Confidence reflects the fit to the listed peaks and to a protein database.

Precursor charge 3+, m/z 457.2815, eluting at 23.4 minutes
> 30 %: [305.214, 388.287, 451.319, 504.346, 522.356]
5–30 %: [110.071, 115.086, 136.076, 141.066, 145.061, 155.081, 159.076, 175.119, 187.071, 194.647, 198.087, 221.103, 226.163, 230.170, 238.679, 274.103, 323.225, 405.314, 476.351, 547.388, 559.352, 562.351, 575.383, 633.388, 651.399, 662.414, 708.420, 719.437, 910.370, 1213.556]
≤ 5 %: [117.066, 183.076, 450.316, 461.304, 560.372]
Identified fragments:
451.319 y1 +K[+304.2071]
226.163 y1²⁺
522.356 y2 +A
651.399 y3 +E
504.346 b2 +K[+304.2071]A
719.437 b4 +QS
633.388 y3-H2O
405.314 a1
476.351 a2
305.214 whole tag
Candidate: K[+304.2071]AQSEAK[+304.2071]
Confidence: tentative

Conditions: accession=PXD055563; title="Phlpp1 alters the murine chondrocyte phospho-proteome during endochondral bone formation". In terms of species, the sample is from Mus musculus. Recorded for this sample: material: chondrocytes; extract: total protein (unenriched); fraction: 01. Peptides were generated by digestion with trypsin. The measurements were made on Orbitrap Fusion Lumos.